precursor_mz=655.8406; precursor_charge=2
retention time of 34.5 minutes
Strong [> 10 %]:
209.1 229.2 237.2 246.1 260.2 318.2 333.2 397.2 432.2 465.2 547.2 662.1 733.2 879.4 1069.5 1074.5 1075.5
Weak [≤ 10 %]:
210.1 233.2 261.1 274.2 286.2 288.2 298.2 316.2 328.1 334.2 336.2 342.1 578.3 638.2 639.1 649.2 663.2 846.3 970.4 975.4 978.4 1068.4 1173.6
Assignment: HVVEIAN(deam)DVWK (99%)
Mods: deamidation on N7
Precursor error: -0.0 ppm
Protein match: Uncharacterized protein YxjG (yxjG, P42318)
Organism: Bacillus subtilis
Measured neutral mass: 1309.667 Da
Stretches of unproven order: W10-K11
Ions assigned: a2 at 209.1, b2 at 237.2, y9 at 1074.5, y2 at 333.2, b3-H2O at 318.2, y4 at 547.2, y9+i at 1075.5, y5 at 662.1, y3 at 432.2, b4 at 465.2, b8 at 879.4, y6 at 733.2, b3 at 336.2, b5 at 578.3, y7 at 846.3, y2-NH3 at 316.2, y8 at 975.4, b9 at 978.4, y10 at 1173.6, y5+i at 663.2, b6 at 649.2

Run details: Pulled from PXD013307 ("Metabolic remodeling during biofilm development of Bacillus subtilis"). Organism: Bacillus subtilis subsp. subtilis NCIB 3610 = ATCC 6051 = DSM 10. The enzyme used for digestion was trypsin. Fragmentation method: HCD. Low-resolution MS/MS; allow 0.5 m/z on fragment masses.